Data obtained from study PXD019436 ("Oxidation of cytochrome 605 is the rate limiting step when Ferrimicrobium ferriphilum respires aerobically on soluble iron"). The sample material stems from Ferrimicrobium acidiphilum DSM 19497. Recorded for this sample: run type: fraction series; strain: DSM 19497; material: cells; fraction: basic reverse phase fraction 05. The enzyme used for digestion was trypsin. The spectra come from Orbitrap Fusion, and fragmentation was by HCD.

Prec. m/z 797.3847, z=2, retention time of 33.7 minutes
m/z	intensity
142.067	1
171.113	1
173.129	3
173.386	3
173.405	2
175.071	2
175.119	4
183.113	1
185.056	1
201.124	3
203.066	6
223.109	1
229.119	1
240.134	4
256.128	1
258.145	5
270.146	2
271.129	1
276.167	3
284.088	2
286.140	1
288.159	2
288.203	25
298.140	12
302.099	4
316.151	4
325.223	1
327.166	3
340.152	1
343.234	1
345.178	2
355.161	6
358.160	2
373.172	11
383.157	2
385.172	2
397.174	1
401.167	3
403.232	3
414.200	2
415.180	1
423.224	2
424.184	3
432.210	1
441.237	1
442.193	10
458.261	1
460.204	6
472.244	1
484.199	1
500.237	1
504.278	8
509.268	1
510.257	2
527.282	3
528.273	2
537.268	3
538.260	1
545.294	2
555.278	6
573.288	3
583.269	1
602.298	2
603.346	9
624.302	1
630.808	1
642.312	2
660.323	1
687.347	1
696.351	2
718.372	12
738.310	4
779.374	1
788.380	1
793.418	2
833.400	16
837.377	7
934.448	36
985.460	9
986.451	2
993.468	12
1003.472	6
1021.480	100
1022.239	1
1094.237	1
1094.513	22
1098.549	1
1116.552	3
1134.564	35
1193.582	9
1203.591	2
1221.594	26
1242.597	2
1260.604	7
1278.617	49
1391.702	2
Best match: DSLGSLSTDDVTDLR
Probability: 99%
Modifications: none
Molecular formula: C64H108N18O29
Mass error: +1.2 ppm
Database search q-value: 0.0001
Protein: DNA integrity scanning protein DisA (disA, A0A0D8FUP1)
Residues: 253-267
Protein's organism: Ferrimicrobium acidiphilum
Order not shown by the fragments: D1-S2
Peak annotations: 171.113 internal LG, 173.129 internal SL-CO, 175.071 a2, 175.119 y1, 183.113 internal SL-H2O, 185.056 b2-H2O, 201.124 internal SL, 203.066 b2, 229.119 internal DL, 240.134 internal SLG-H2O, 258.145 internal SLG, 288.159 a3, 288.203 y2, 298.140 b3-H2O, 316.151 b3, 345.178 a4, 355.161 b4-H2O, 373.172 b4, 403.232 y3, 432.210 a5, 442.193 b5-H2O, 460.204 b5, 504.278 y4, 545.294 a6, 555.278 b6-H2O, 573.288 b6, 602.298 y11-H2O^2, 603.346 y5, 630.808 y12-H2O^2, 642.312 b7-H2O, 660.323 b7, 687.347 y13-H2O^2, 696.351 y13^2, 718.372 y6, 788.380 prec-H2O^2, 833.400 y7, 934.448 y8, 1003.472 y9-H2O, 1021.480 y9, 1116.552 y10-H2O, 1134.564 y10, 1203.591 y11-H2O, 1221.594 y11, 1260.604 y12-H2O, 1278.617 y12, 1391.702 y13